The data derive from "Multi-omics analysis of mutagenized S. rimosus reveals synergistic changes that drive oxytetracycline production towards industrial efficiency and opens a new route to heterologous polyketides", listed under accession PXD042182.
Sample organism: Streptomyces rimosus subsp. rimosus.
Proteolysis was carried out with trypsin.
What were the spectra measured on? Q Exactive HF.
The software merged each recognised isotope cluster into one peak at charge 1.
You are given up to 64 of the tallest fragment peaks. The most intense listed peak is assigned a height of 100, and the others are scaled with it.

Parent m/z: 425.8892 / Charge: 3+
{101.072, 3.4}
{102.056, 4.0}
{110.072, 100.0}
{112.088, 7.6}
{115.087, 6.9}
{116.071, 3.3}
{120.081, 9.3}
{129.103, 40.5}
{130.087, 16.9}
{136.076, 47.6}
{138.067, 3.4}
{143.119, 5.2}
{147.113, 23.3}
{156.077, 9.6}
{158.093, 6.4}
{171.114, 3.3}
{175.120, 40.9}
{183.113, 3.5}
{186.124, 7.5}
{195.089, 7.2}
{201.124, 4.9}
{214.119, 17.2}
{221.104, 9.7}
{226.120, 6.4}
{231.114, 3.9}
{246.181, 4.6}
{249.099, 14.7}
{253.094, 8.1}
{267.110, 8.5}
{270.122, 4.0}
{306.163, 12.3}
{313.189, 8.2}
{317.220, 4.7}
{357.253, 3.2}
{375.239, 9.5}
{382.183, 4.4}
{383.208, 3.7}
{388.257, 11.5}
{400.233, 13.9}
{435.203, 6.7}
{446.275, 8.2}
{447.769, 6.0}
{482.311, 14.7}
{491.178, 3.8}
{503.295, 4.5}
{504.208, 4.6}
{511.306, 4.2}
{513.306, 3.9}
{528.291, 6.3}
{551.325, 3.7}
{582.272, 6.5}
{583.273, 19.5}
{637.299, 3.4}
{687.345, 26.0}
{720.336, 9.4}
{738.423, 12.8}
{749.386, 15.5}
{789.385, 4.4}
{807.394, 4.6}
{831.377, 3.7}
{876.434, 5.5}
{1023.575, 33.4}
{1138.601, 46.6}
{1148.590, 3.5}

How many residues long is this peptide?
10 residues long.

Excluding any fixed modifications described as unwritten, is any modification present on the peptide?
No reportable modification.

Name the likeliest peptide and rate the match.
HDERPQLPQR
Probability correct: 99%

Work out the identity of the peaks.
y1 = 175.120, y3 = 400.233, y6 = 738.423, y7(2+) = 447.769, y8 = 1023.575, y9 = 1138.601, b2 = 253.094, b6(2+) = 382.183, b7 = 876.434, y1-17 = 158.093, y3-17 = 383.208, imm(Q) = 101.072, imm(E) = 102.056, imm(H) = 110.072, imm(R-17) = 112.088

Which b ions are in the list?
b2, b6 and b7.

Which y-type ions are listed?
y1, y3, y6, y7, y8 and y9.

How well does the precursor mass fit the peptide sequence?
Computed m/z 425.8899, giving -1.7 ppm error.

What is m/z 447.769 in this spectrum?
Ion: y7(2+). m/z: 447.769. Corresponds to the last 7 residues (RPQLPQR), charge 2+.